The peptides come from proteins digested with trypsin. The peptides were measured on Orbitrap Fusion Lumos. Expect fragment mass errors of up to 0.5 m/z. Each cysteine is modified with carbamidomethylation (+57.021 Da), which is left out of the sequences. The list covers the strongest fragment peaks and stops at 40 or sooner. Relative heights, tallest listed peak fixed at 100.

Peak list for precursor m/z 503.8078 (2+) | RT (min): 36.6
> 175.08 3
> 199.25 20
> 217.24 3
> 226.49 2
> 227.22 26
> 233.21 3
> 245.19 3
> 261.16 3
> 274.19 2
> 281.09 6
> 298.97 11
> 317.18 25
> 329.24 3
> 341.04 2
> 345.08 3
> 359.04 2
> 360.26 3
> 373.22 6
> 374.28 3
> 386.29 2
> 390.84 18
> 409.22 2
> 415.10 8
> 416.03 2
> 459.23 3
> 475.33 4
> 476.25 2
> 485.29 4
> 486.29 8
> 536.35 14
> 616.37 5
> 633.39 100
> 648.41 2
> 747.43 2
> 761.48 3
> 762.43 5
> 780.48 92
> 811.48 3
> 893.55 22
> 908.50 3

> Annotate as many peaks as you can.
175.08 y(1) +R | 274.19 y(2) +V | 373.22 y(3) +V | 536.35 y(4) +Y | 633.39 y(5) +P | 317.18 y(5)++ | 780.48 y(6) +F | 390.84 y(6)++ | 893.55 y(7) +L | 227.22 b(2) +IL | 374.28 b(3) +F | 762.43 y(6)-H2O | 199.25 a(2)

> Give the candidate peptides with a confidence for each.
ILFPYVVR, 0.99

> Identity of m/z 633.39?
m/z 633.39 represents y(5), namely the last 5 residues (PYVVR), charge 1+.

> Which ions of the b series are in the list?
b2 and b3.

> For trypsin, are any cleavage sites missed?
Zero missed sites.